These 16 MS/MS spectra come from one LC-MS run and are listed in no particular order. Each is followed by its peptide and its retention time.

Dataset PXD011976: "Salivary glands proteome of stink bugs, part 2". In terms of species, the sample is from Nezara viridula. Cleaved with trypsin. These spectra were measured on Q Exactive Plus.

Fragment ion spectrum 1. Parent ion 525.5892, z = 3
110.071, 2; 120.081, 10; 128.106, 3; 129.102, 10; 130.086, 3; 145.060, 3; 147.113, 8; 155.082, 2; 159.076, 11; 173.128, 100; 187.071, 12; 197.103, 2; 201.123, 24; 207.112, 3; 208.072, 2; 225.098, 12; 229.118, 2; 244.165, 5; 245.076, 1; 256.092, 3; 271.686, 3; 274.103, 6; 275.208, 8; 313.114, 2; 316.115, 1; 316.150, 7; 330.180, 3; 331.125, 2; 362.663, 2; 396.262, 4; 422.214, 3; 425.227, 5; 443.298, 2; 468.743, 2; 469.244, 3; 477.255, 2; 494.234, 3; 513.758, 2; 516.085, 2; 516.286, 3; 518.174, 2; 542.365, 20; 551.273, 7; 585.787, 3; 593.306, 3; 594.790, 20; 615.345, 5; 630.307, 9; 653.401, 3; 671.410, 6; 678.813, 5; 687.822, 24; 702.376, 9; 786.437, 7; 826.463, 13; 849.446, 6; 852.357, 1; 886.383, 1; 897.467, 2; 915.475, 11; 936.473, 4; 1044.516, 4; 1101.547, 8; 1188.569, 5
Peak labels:
- y1-H2O, 129.102
- y1-NH3, 130.086
- int. SG, 145.060
- y1, 147.113
- int. PG, 155.082
- int. AS, 159.076
- a2, 173.128
- int. DA, 187.071
- b2, 201.123
- int. LD, 229.118
- int. ED, 245.076
- int. DAS-H2O, 256.092
- y5 2+, 271.686
- int. DAS, 274.103
- y2, 275.208
- int. GEE, 316.115
- b3, 316.150
- int. DASG, 331.125
- int. PGIK, 396.262
- y9-H2O 2+, 513.758
- y5, 542.365
- y10 2+, 551.273
- y11-H2O 2+, 585.787
- y11 2+, 594.790
- y12 2+, 630.307
- y6-H2O, 653.401
- y6, 671.410
- y13-H2O 2+, 678.813
- y13 2+, 687.822
- y7, 786.437
- y8-H2O, 897.467
- y8, 915.475
- y9, 1044.516
- y10, 1101.547
- y11, 1188.569
Candidates, best first: {"SLDASGEEDEPGIKK": "99%"}
Looks chimeric with: LSFSGDAKPK/2 at m/z 525.29, with y2 244.165, y4 443.298, y6 615.345, y7 702.376, y8 849.446, y9 936.473
Eluted at 16.6 min

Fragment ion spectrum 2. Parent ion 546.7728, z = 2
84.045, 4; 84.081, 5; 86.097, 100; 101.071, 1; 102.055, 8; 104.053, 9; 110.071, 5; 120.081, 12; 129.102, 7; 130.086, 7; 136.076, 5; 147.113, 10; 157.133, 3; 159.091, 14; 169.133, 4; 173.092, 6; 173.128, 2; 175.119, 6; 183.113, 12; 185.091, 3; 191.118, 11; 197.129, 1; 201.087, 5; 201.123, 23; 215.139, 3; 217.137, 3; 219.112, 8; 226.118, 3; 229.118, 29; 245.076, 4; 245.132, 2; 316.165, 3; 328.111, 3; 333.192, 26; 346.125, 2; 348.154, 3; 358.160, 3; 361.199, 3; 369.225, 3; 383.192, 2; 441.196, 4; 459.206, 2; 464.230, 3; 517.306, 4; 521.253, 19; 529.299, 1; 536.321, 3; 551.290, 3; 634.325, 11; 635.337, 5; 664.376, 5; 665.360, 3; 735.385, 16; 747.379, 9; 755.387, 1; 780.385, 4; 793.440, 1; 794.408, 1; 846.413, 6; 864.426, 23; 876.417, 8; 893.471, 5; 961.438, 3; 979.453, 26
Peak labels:
- imm E-H2O, 84.045
- imm K-NH3, 84.081
- imm L/I, 86.097
- imm E, 102.055
- imm M, 104.053
- y1-H2O, 129.102
- y1-NH3, 130.086
- y1, 147.113
- imm W, 159.091
- int. TL-H2O, 197.129
- a2, 201.123
- int. TL, 215.139
- b2, 229.118
- int. DE, 245.076
- y2-NH3, 316.165
- int. DET-H2O, 328.111
- y2, 333.192
- int. DET, 346.125
- b3, 358.160
- b4-H2O, 441.196
- b4, 459.206
- y3, 464.230
- y4, 521.253
- y6, 735.385
- y7-H2O, 846.413
- y7, 864.426
- y8-H2O, 961.438
- y8, 979.453
Candidates, best first: {"LDETLGMWK": "99%"}
Eluted at 36.1 min

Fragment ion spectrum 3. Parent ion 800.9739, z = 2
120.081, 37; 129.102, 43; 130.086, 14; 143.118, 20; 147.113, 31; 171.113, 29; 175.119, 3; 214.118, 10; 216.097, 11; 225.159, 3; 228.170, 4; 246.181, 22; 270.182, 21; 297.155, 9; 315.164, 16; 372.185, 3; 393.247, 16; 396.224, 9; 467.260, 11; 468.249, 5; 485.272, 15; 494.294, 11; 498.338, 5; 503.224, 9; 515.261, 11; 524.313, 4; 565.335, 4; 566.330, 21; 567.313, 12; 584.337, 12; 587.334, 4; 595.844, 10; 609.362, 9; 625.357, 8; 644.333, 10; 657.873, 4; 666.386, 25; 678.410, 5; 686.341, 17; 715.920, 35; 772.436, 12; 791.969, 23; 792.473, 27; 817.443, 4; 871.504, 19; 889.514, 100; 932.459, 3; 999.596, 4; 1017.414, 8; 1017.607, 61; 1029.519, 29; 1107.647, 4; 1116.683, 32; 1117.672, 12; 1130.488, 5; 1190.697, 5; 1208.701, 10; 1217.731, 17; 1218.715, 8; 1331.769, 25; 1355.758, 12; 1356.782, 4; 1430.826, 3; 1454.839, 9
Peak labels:
- imm F, 120.081
- y1-H2O, 129.102
- y1-NH3, 130.086
- a2, 143.118
- y1, 147.113
- b2, 171.113
- int. VN, 214.118
- int. NT, 216.097
- y2-H2O, 228.170
- y2, 246.181
- b3, 270.182
- int. VNT-H2O, 297.155
- int. VNT, 315.164
- y3, 393.247
- int. PNLA, 396.224
- b5-H2O, 467.260
- b5-NH3, 468.249
- b5, 485.272
- y4, 494.294
- y5, 565.335
- b6-H2O, 566.330
- b6-NH3, 567.313
- b6, 584.337
- b12-H2O 2+, 595.844
- y11 2+, 609.362
- y12-NH3 2+, 657.873
- y12 2+, 666.386
- y6, 678.410
- y13 2+, 715.920
- p-H2O 2+, 791.969
- y7, 792.473
- y8-H2O, 871.504
- y8, 889.514
- y9-H2O, 999.596
- y9, 1017.607
- b11, 1107.647
- y10, 1116.683
- b12-H2O, 1190.697
- b12, 1208.701
- y11, 1217.731
- y12, 1331.769
- b13, 1355.758
- y13, 1430.826
- b14, 1454.839
Candidates, best first: {"GIVNTVKPNLATFVK": "99%"}
Eluted at 36.6 min

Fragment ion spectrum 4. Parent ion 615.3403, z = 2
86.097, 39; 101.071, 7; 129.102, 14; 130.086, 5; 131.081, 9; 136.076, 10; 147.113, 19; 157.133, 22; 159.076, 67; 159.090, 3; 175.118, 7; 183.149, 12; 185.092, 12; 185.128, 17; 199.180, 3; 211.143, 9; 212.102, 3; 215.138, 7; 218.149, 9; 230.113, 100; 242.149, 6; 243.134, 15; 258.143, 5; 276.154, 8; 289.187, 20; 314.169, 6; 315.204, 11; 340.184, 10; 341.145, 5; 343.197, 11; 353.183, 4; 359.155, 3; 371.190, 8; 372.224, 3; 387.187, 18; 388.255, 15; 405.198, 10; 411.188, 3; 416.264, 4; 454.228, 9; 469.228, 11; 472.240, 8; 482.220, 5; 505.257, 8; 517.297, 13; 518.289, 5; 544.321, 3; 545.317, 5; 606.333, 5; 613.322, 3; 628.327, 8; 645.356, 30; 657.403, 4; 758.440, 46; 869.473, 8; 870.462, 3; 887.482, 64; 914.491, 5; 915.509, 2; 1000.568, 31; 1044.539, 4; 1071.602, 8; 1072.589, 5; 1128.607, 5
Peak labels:
- imm L/I, 86.097
- imm Q, 101.071
- y1-H2O, 129.102
- y1-NH3, 130.086
- a2, 131.081
- y1, 147.113
- int. AL-CO, 157.133
- b2, 159.076
- int. AL, 185.128
- b3-H2O, 212.102
- int. LE-CO, 215.138
- y2, 218.149
- b3, 230.113
- int. LQ, 242.149
- int. LE, 243.134
- y3, 289.187
- int. ALE, 314.169
- a4, 315.204
- b4, 343.197
- int. ELQ-H2O, 353.183
- int. ELQ, 371.190
- y4, 388.255
- b5-H2O, 454.228
- b5, 472.240
- y5, 517.297
- p-H2O 2+, 606.333
- y6-NH3, 628.327
- y6, 645.356
- y7, 758.440
- y8-H2O, 869.473
- y8-NH3, 870.462
- y8, 887.482
- y9, 1000.568
- y10, 1071.602
Candidates, best first: {"TGALELQEVAAK": "99%"}
Eluted at 27.2 min

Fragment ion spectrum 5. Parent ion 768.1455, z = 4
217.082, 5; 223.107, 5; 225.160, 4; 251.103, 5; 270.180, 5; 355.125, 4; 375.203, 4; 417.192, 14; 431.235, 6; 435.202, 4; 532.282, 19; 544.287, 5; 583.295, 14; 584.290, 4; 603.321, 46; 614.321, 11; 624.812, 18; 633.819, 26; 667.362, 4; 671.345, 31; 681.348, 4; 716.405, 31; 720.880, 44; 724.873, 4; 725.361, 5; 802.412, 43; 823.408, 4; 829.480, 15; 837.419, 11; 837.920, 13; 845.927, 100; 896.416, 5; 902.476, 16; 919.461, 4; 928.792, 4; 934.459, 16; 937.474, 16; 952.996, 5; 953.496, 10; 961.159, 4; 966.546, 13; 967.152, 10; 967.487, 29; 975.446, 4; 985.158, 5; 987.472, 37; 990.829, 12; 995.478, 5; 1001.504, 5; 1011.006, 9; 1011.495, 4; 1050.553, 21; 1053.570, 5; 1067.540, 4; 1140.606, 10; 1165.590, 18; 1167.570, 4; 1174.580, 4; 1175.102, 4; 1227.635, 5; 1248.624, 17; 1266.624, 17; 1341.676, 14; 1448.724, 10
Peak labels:
- int. DT, 217.082
- int. SY-CO, 223.107
- int. SY, 251.103
- b3, 270.180
- y3, 431.235
- y4, 532.282
- b12 2+, 583.295
- y5, 603.321
- y11 2+, 614.321
- b13-H2O 2+, 624.812
- b13 2+, 633.819
- y12 2+, 671.345
- b14-H2O 2+, 681.348
- y6, 716.405
- y13 2+, 720.880
- b15-H2O 2+, 724.873
- y14 2+, 802.412
- y7, 829.480
- y15-NH3 2+, 837.419
- y15-NH3 2+ iso1, 837.920
- y15 2+, 845.927
- y16 2+, 902.476
- b10-H2O, 919.461
- b10, 937.474
- y17 2+, 952.996
- y17 2+ iso1, 953.496
- y8, 966.546
- y27 3+, 967.152
- y27 3+ iso1, 967.487
- y28 3+, 990.829
- y18-H2O 2+, 1001.504
- b11, 1050.553
- y9, 1053.570
- y10, 1140.606
- b12, 1165.590
- y22 2+, 1174.580
- y11, 1227.635
- b13-H2O, 1248.624
- b13, 1266.624
- y12, 1341.676
- b15-H2O, 1448.724
Candidates, best first: {"VAVDSLHGSALDTLSYVNSSSHLIATQQR": "99%"}
Eluted at 42.5 min

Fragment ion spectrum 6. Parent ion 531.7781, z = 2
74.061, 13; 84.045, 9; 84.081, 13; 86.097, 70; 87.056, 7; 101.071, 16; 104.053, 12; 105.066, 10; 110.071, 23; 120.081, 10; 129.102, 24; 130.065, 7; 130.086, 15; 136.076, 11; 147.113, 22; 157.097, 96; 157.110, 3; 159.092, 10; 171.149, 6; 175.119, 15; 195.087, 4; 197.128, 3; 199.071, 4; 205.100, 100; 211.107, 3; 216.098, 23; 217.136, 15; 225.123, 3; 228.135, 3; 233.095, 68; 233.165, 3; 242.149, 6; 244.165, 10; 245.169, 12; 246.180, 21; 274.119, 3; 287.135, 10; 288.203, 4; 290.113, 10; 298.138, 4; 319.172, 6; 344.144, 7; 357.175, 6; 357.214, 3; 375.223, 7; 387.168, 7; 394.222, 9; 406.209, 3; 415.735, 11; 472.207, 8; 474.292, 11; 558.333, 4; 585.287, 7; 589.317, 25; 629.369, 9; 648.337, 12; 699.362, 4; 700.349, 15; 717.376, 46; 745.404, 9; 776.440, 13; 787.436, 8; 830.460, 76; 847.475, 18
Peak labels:
- a1, 74.061
- imm E-H2O, 84.045
- imm K-NH3, 84.081
- imm L/I, 86.097
- imm Q, 101.071
- imm M, 104.053
- y1-H2O, 129.102
- y1-NH3, 130.086
- y1, 147.113
- a2, 205.100
- b2, 233.095
- int. IQ, 242.149
- y2, 246.180
- int. DVE, 344.144
- int. IQD, 357.175
- y3-H2O, 357.214
- y3, 375.223
- y7 2+, 415.735
- int. QDVE, 472.207
- y4, 474.292
- y5, 589.317
- y6-H2O, 699.362
- y6-NH3, 700.349
- y6, 717.376
- y7, 830.460
Candidates, best first: {"TMIQDVEVK": "99%"}
Looks chimeric with: SQAFAAALQR/2 at m/z 531.79, with y1 175.119, b2 216.098, b3 287.135, y5 558.333, y6 629.369, y7 776.440, y8 847.475
Eluted at 24.9 min

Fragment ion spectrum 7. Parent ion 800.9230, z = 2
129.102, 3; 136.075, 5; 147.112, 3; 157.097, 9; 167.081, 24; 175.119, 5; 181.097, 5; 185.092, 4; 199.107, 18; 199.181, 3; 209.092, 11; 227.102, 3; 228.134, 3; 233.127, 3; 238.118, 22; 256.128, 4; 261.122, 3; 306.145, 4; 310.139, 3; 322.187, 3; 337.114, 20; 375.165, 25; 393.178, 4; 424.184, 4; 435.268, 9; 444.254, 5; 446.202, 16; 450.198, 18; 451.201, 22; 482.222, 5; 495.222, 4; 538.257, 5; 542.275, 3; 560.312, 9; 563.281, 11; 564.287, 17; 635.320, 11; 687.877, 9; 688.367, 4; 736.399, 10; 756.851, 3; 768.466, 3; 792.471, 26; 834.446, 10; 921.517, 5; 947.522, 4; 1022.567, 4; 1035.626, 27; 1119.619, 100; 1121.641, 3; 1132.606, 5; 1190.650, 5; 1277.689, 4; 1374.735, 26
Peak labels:
- int. PS-CO, 157.097
- int. PS-H2O, 167.081
- y1, 175.119
- int. PS, 185.092
- a2, 199.107
- b2-H2O, 209.092
- b2, 227.102
- int. PSA-H2O, 238.118
- int. PSA, 256.128
- b3-H2O, 306.145
- y2, 322.187
- b4-H2O, 393.178
- y3, 435.268
- b5, 482.222
- y9 2+, 560.312
- y12 2+, 687.877
- y13 2+, 736.399
- y6, 792.471
- y7, 921.517
- y8, 1022.567
- y9, 1119.619
- y10, 1190.650
- y11, 1277.689
- y12, 1374.735
Candidates, best first: {"EPPSAPTEPFILFR": "99%"}
Eluted at 50.1 min

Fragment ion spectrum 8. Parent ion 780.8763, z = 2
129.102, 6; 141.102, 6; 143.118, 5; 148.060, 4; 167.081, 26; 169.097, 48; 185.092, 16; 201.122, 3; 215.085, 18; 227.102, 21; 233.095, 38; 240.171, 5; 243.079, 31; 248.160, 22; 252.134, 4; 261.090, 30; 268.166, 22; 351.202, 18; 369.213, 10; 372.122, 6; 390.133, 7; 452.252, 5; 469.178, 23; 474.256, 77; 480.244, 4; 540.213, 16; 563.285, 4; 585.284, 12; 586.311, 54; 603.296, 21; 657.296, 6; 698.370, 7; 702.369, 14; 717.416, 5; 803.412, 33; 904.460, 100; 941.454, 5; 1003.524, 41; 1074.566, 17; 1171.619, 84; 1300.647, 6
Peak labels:
- y1-H2O, 129.102
- int. PA-CO, 141.102
- int. PA, 169.097
- int. VT, 201.122
- int. EP, 227.102
- a2, 233.095
- b2-H2O, 243.079
- y2, 248.160
- b2, 261.090
- int. PAV, 268.166
- int. PAVT, 369.213
- b3-H2O, 372.122
- b3, 390.133
- b4-H2O, 469.178
- y4, 474.256
- b5-H2O, 540.213
- y5-H2O, 585.284
- y11 2+, 586.311
- y5, 603.296
- b6, 657.296
- y6, 702.369
- y7, 803.412
- y8, 904.460
- y9, 1003.524
- y10, 1074.566
- y11, 1171.619
- y12, 1300.647
Candidates, best first: {"EMEPAVTTVEPETK": "99%"}
Eluted at 24.0 min

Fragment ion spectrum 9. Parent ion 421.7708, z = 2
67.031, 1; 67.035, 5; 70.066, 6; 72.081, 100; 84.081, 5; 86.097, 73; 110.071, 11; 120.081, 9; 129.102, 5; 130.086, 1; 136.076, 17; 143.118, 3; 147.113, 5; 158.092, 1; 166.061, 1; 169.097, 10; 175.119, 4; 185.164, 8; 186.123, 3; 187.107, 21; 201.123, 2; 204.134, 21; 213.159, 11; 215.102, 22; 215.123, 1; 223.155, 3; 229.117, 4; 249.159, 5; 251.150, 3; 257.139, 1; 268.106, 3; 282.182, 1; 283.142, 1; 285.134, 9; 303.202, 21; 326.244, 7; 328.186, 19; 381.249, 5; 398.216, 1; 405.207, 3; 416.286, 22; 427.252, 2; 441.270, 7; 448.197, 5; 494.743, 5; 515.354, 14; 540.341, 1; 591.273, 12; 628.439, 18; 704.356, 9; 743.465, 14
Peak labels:
- imm V, 72.081
- imm K-NH3, 84.081
- imm L/I, 86.097
- y1-H2O, 129.102
- y1-NH3, 130.086
- y1, 147.113
- int. LV-CO, 185.164
- y2-H2O, 186.123
- a2, 187.107
- int. DL-CO, 201.123
- y2, 204.134
- int. LV, 213.159
- b2, 215.102
- int. DL, 229.117
- y3, 303.202
- int. LVI, 326.244
- b3, 328.186
- y4, 416.286
- b4, 427.252
- int. DLVI, 441.270
- y5, 515.354
- b5, 540.341
- y6, 628.439
- y7, 743.465
Candidates, best first: {"VDLVIVGK": "99%"}
Eluted at 30.2 min

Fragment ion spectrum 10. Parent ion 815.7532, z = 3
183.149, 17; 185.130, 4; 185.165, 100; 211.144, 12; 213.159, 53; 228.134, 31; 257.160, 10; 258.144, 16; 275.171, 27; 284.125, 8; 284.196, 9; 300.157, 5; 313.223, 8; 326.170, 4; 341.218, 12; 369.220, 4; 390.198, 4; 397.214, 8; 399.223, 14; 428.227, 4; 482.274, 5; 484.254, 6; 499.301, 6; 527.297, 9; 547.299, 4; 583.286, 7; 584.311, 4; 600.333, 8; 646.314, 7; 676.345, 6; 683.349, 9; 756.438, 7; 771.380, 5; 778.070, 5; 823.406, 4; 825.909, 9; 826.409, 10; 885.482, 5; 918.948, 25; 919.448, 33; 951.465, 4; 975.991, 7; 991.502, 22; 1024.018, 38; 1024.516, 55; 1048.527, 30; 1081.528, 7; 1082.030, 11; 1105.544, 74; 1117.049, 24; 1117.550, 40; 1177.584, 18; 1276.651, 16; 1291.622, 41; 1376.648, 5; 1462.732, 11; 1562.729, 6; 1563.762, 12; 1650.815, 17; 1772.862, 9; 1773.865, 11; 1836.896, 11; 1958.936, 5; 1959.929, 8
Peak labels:
- int. PI-CO, 183.149
- int. IA, 185.130
- a2, 185.165
- int. PI, 211.144
- b2, 213.159
- y2-H2O, 257.160
- y2-NH3, 258.144
- y2, 275.171
- int. ADP, 284.125
- b3, 284.196
- int. IAD, 300.157
- int. DPI, 326.170
- y3, 390.198
- b4, 399.223
- int. RPID, 482.274
- int. PIWS, 484.254
- y5, 600.333
- y6, 756.438
- int. PIWSTW, 771.380
- y13 2+, 825.909
- y13 2+ iso1, 826.409
- y7, 885.482
- y14 2+, 918.948
- y14 2+ iso1, 919.448
- y16 2+, 1024.018
- y16 2+ iso1, 1024.516
- y17 2+, 1081.528
- y17 2+ iso1, 1082.030
- y18 2+, 1117.049
- y18 2+ iso1, 1117.550
- y9, 1177.584
- y10, 1276.651
- y11, 1462.732
- y13, 1650.815
- y14, 1836.896
Candidates, best first: {"VIADPIWSTWVEYERPIDQK": "99%"}
Eluted at 53.4 min

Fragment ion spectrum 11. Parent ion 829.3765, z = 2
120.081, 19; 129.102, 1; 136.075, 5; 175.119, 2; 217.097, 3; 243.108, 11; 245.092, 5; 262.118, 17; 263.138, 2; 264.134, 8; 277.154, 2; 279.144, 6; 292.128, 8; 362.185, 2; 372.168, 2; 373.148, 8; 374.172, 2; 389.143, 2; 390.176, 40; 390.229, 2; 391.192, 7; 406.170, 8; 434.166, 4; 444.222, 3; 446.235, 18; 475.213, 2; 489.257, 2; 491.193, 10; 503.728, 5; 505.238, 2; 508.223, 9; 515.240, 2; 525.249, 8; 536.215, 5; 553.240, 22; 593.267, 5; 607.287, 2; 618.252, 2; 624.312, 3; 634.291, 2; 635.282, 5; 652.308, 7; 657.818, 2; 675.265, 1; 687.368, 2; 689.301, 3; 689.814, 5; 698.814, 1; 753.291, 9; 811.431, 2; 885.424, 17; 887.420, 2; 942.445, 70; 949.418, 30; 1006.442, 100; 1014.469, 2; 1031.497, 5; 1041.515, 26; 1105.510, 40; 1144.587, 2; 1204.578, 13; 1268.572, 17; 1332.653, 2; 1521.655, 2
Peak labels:
- imm F, 120.081
- imm Y, 136.075
- y1, 175.119
- int. NQ, 243.108
- b2-NH3, 245.092
- b2, 262.118
- int. YV, 263.138
- int. QY-CO, 264.134
- int. QY, 292.128
- a3, 362.185
- b3-H2O, 372.168
- b3-NH3, 373.148
- b3, 390.176
- int. NQY, 406.170
- y4, 446.235
- y8 2+, 475.213
- y9 2+, 503.728
- int. NQYV, 505.238
- b4-NH3, 536.215
- b4, 553.240
- y5, 593.267
- a5, 624.312
- b5-H2O, 634.291
- b5-NH3, 635.282
- b5, 652.308
- y6-CH4SO, 689.301
- y12-H2O 2+, 689.814
- y12 2+, 698.814
- y8-CH4SO, 885.424
- y9-CH4SO, 942.445
- y8, 949.418
- y9, 1006.442
- y10-CH4SO, 1041.515
- y10, 1105.510
- y11-CH4SO, 1204.578
- y11, 1268.572
Candidates, best first: {"FNQYVGPVC(+57.02)M(+15.99)PSSR": "99%"}
Eluted at 24.7 min

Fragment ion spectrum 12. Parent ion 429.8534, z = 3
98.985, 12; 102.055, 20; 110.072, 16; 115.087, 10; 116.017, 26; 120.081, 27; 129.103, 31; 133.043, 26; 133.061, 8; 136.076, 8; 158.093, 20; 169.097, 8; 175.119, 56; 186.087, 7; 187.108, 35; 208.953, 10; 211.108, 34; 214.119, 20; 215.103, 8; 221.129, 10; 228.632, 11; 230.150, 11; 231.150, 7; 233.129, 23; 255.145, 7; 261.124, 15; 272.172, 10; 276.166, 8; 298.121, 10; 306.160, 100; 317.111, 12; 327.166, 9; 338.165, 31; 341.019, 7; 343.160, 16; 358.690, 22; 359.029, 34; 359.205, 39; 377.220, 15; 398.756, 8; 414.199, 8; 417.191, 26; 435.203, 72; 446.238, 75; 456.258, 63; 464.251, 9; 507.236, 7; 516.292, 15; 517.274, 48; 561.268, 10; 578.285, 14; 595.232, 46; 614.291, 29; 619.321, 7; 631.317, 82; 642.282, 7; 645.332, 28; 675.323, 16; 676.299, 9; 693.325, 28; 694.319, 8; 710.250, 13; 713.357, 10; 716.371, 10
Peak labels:
- imm E, 102.055
- imm F, 120.081
- imm C(cam), 133.043
- y1-NH3, 158.093
- y1, 175.119
- b2, 230.150
- y4 2+, 298.121
- y2, 306.160
- int. SND, 317.111
- b3-H2O, 359.205
- b3, 377.220
- y3-H2O, 417.191
- y3, 435.203
- b4-H2O, 446.238
- b4, 464.251
- b5-NH3, 561.268
- y4, 595.232
- b6-NH3, 676.299
- b6, 693.325
Candidates, best first: {"KTFSNDC(+57.02)EMR": "99%"}
Eluted at 13.3 min

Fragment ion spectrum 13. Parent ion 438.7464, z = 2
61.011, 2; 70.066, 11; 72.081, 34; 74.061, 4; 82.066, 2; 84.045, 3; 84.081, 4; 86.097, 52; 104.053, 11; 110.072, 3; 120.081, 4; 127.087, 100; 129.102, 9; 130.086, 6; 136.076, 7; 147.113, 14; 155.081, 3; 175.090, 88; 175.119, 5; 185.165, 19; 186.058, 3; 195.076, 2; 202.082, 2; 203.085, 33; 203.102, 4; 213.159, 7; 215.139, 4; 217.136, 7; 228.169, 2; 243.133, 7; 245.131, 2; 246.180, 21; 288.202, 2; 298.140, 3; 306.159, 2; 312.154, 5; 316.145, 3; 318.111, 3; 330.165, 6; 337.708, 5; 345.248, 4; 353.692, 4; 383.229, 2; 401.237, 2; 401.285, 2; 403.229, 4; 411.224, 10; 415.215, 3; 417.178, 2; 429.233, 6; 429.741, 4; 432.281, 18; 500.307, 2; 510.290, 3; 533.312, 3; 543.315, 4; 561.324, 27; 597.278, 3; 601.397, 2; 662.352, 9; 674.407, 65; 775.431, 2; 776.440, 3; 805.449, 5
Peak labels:
- imm V, 72.081
- imm E-H2O, 84.045
- imm K-NH3, 84.081
- imm L/I, 86.097
- imm M, 104.053
- y1-H2O, 129.102
- y1-NH3, 130.086
- y1, 147.113
- a2, 175.090
- b2, 203.085
- int. LE-CO, 215.139
- int. ML-CO, 217.136
- y2-H2O, 228.169
- int. LE, 243.133
- int. ML, 245.131
- y2, 246.180
- int. LES-H2O, 312.154
- int. LES, 330.165
- y6 2+, 337.708
- y3, 345.248
- y7 2+, 403.229
- int. ESVV, 415.215
- int. LESV, 429.233
- p-H2O 2+, 429.741
- y4, 432.281
- y5-H2O, 543.315
- y5, 561.324
- y6, 674.407
- y7, 805.449
Candidates, best first: {"AMLESVVK": "99%"}
Eluted at 24.5 min

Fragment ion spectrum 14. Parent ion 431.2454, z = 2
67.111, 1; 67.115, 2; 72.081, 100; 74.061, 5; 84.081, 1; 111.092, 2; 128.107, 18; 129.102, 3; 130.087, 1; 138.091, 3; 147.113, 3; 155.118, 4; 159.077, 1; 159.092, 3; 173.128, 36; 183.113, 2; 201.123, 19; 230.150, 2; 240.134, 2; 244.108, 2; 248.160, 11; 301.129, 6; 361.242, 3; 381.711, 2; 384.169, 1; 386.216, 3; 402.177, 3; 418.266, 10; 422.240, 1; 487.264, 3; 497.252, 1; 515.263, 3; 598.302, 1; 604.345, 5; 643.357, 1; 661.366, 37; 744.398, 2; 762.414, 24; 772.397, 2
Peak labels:
- imm V, 72.081
- imm T, 74.061
- imm K-NH3, 84.081
- y1-H2O, 129.102
- y1-NH3, 130.087
- y1, 147.113
- int. TG, 159.077
- imm W, 159.092
- a2, 173.128
- b2-H2O, 183.113
- b2, 201.123
- a3, 230.150
- b3-H2O, 240.134
- int. GW, 244.108
- y2, 248.160
- int. GWG, 301.129
- y3, 361.242
- y7 2+, 381.711
- int. TGWG, 402.177
- y4, 418.266
- p-H2O 2+, 422.240
- y5, 604.345
- y6-H2O, 643.357
- y6, 661.366
- y7-H2O, 744.398
- y7, 762.414
Candidates, best first: {"VTGWGLTK": "99%"}
Eluted at 25.5 min

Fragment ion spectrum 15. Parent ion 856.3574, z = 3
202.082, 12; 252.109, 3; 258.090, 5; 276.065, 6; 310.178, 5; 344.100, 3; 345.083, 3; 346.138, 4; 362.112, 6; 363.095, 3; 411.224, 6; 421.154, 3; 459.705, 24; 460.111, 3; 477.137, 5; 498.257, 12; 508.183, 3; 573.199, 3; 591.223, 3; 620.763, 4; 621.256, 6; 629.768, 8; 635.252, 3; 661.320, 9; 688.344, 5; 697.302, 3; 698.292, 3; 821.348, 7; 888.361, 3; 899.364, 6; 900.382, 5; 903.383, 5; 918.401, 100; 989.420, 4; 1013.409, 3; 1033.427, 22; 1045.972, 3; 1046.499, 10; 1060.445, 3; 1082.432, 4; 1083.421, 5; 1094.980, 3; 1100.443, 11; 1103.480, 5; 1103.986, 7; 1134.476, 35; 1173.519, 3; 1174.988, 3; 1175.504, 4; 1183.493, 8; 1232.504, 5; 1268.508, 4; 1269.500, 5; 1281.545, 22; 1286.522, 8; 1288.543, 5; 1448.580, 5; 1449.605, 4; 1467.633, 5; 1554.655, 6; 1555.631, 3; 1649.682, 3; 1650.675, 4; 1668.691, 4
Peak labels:
- b2, 202.082
- int. HN, 252.109
- int. PC(+57.02), 258.090
- int. C(+57.02)D, 276.065
- y2, 310.178
- b3-H2O, 344.100
- b3-NH3, 345.083
- b3, 362.112
- int. SC(+57.02)D, 363.095
- y3, 411.224
- int. PC(+57.02)Y, 421.154
- y7 2+, 459.705
- b4-NH3, 460.111
- b4, 477.137
- y4, 498.257
- int. PC(+57.02)YS, 508.183
- b5-NH3, 573.199
- b11-NH3 2+, 635.252
- y5, 661.320
- y6, 821.348
- b8, 899.364
- y14 2+, 903.383
- y7, 918.401
- y16 2+, 989.420
- b9, 1013.409
- y8, 1033.427
- y17 2+, 1045.972
- b10-H2O, 1082.432
- b10-NH3, 1083.421
- b10, 1100.443
- y18 2+, 1103.480
- y18 2+ iso1, 1103.986
- y9, 1134.476
- y19-NH3 2+, 1174.988
- y19 2+, 1183.493
- b11-H2O, 1268.508
- b11-NH3, 1269.500
- y10, 1281.545
- b11, 1286.522
- y11-H2O, 1449.605
- y11, 1467.633
- y12, 1554.655
- y13-H2O, 1650.675
- y13, 1668.691
Candidates, best first: {"NSC(+57.02)DLTAHNSWFTDPC(+57.02)YSTYK": "99%"}
Eluted at 37.5 min

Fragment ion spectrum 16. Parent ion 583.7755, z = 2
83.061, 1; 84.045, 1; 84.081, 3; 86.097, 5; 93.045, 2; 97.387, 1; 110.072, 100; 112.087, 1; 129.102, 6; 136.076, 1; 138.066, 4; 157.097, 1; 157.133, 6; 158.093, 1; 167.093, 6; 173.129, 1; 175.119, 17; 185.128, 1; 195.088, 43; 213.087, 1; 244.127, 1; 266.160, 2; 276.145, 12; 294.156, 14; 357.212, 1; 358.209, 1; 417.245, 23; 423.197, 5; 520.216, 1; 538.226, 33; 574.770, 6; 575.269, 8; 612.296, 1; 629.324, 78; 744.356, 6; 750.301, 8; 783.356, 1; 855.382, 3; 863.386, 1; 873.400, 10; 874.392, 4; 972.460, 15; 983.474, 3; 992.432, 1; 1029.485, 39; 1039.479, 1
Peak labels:
- imm E-H2O, 84.045
- imm L/I, 86.097
- imm H, 110.072
- imm R-NH3, 112.087
- int. GV-CO, 129.102
- int. GV, 157.097
- y1-NH3, 158.093
- a2, 167.093
- y1, 175.119
- b2, 195.088
- int. DP, 213.087
- a3, 266.160
- b3-H2O, 276.145
- b3, 294.156
- y3, 417.245
- b4, 423.197
- b5-H2O, 520.216
- b5, 538.226
- p-H2O 2+, 574.770
- p-H2O 2+ iso1, 575.269
- y5-NH3, 612.296
- y5, 629.324
- y6, 744.356
- b7, 750.301
- y7-H2O, 855.382
- b8, 863.386
- y7, 873.400
- y8, 972.460
- b9, 992.432
- y9, 1029.485
Candidates, best first: {"HGVEDPDIER": "99%"}
Eluted at 15.1 min